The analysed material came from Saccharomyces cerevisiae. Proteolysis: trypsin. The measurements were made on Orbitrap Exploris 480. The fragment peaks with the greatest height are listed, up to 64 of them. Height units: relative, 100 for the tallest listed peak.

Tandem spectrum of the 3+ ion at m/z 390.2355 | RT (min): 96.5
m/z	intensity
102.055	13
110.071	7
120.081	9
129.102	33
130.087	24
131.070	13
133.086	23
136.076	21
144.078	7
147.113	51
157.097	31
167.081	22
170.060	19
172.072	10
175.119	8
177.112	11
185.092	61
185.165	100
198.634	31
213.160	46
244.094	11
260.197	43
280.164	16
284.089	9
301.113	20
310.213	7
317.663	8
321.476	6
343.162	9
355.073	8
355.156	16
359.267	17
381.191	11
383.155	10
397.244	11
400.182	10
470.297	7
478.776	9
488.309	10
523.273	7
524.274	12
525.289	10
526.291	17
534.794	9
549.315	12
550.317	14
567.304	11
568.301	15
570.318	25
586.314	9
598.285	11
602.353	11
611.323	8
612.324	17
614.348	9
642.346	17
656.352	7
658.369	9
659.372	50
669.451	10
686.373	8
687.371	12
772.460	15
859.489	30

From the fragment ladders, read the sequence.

Given a precursor m/z of 390.2355 and a charge of 3+, the neutral mass equals 1167.685 Da.

y ions in order from the C-terminus, measured from water plus a proton (19.018):
y1 147.113: +128.095 = K
y2 260.197: +113.084 = L/I
y3 359.267: +99.070 = V
y4 488.309: +129.042 = E
y5 602.353: +114.044 = N
y6 659.372: +57.019 = G
y7 772.460: +113.088 = L/I
y8 859.489: +87.029 = S
Intact peptide (MH+) less the final y ion: 309.20 = a gap that this step does not resolve

Take a proton (1.007) as the start and read the b series from the N-terminus:
b2 213.160: +212.153 = maybe L/I + V; order not shown
b3 310.213: +97.053 = P
b4 397.244: +87.031 = S

Partial sequence: [212.153 Da]PSLGNEVLK. Any L could be I.

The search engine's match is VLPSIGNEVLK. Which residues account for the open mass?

- VL: calculated 212.152, observed 212.153
Peptide mass: 1167.686 Da (calculated).

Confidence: almost certain, 99%
Annotated peaks:
102.06 → immonium E
129.10 → y1-H2O
130.09 → y1-NH3
147.11 → y1
185.17 → a2
213.16 → b2
260.20 → y2
301.11 → int(GNE)
310.21 → b3
343.16 → int(NEV)
359.27 → y3
397.24 → b4
400.18 → int(GNEV)
470.30 → y4-H2O
478.78 → y9++
488.31 → y4
598.29 → int(PSIGNE)
602.35 → y5
642.35 → y6-NH3
659.37 → y6
772.46 → y7
859.49 → y8